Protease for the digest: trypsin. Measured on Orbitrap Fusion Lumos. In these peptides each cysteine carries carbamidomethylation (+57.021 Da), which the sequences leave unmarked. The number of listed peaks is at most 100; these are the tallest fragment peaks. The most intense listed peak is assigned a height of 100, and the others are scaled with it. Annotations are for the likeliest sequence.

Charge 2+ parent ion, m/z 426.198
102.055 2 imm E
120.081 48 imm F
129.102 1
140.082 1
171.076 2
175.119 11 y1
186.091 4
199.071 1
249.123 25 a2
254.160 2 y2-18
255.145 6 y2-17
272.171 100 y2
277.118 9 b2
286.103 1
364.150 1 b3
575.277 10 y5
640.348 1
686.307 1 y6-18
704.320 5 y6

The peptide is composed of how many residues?
Length: 7 residues.

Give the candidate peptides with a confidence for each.
FESTDPR (prob. 99%)